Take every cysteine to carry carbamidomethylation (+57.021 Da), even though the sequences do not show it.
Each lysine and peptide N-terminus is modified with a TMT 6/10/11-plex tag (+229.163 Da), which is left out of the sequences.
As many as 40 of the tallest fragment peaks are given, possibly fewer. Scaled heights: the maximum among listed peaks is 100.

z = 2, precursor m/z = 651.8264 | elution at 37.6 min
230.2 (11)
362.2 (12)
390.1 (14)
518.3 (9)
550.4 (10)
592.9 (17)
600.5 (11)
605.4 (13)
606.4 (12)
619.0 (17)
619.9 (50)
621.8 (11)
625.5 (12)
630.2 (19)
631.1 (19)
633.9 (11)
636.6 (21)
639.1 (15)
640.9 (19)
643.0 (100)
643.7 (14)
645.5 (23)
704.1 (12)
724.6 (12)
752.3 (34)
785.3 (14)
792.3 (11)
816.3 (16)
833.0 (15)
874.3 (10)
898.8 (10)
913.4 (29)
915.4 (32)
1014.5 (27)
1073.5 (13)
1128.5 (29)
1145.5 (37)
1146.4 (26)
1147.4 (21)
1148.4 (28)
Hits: {"CGASFYVNR": "99%"}
Modified residues: only the fixed ones | Monoisotopic mass: 1301.6389 Da | Error: -0.5 ppm | Explained intensity: 37% | Backbone bonds with an ion: 6 of 8 | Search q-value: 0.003 | Measured neutral mass: 1301.638 Da | Order taken from the database: G2-A3, S4-F5
Fragment annotation:
643.0 parent-H2O++
752.3 b5+
915.4 b6+
1128.5 b8+
913.4 y8+
1014.5 b7+
785.3 y6+
390.1 b1+
362.2 a1+
518.3 b3+

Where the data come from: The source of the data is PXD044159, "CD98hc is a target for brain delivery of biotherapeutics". Organism(s): Homo sapiens. Digest: trypsin. Acquisition details: instrument Orbitrap Fusion, fragmentation CID. Low-resolution MS/MS; allow 0.5 m/z on fragment masses.